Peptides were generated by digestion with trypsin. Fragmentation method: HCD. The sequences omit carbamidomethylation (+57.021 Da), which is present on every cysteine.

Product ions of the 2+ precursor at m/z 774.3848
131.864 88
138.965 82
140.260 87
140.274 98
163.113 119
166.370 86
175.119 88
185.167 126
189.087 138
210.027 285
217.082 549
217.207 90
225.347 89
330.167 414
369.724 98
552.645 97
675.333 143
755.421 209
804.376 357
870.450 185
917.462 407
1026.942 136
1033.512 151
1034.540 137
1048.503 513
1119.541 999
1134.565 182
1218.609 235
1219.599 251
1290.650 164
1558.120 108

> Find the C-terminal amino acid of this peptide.
Arginine, written R.

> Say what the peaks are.
175.119 is y1, 675.333 is y5, 804.376 is y6, 917.462 is y7, 1048.503 is y8, 1119.541 is y9, 1218.609 is y10, 217.082 is b2, 330.167 is b3, 189.087 is a2

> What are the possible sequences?
SELVAMLEEEELR (prob. 99%)

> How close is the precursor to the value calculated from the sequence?
The calculated m/z comes out at 774.3847, for an error of +0.1 ppm.

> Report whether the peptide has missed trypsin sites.
None were missed.

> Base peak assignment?
The peak at m/z 1119.541 belongs to y9, i.e. the last 9 residues (AMLEEEELR), charge 1+.

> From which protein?
ADP-ribosylation factor-like protein 1 (ARL1, P40616), residues 105 to 117.